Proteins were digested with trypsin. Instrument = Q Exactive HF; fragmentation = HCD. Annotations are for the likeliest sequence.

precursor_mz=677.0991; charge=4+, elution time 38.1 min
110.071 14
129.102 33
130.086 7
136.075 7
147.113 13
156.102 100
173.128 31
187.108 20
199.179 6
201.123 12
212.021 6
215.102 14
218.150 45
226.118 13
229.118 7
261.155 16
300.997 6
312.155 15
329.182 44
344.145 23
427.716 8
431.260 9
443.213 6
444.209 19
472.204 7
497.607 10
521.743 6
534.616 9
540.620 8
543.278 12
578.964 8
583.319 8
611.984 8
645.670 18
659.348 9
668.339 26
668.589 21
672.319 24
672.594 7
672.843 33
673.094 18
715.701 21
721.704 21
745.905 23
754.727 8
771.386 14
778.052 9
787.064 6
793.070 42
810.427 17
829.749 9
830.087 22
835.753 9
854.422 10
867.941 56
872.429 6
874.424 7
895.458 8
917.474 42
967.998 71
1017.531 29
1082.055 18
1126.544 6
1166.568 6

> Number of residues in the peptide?
23 residues.

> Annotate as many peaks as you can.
{"y1": 147.113, "y2": 261.155, "y4": 431.260, "y13^2+": 745.905, "y13^3+": 497.607, "y14^2+": 810.427, "y14^3+": 540.620, "y15^2+": 867.941, "y15^3+": 578.964, "y16^2+": 917.474, "y16^3+": 611.984, "y17^2+": 967.998, "y17^3+": 645.670, "y18^2+": 1017.531, "y19^2+": 1082.055, "y19^3+": 721.704, "y20^3+": 754.727, "y21^3+": 793.070, "y22^3+": 835.753, "b2": 329.182, "b3": 444.209, "b4": 543.278, "b5": 672.319, "b6": 771.386, "b7": 872.429, "b20^2+": 1166.568, "b20^3+": 778.052, "y1-H2O": 129.102, "y1-NH3": 130.086, "b2-NH3": 312.155, "b7-H2O": 854.422, "b7-H2O^2+": 427.716, "a1": 173.128, "prec-H2O^4+": 672.594, "prec-NH3^4+": 672.843, "internal DV-CO": 187.108, "internal VT": 201.123, "internal DV": 215.102, "internal PQ": 226.118, "internal VE": 229.118, "internal DVE": 344.145, "internal DVEV": 443.213, "internal QDVE": 472.204, "Imm-H": 110.071, "prec-NH3^4+ 13C": 673.094}

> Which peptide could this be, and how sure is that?
K(+72.02)QDVEVTVDEHPRPQTTLEGLNK
Confidence: probable

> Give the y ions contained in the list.
y1, y2, y4, y13, y14, y15, y16, y17, y18, y19, y20, y21 and y22.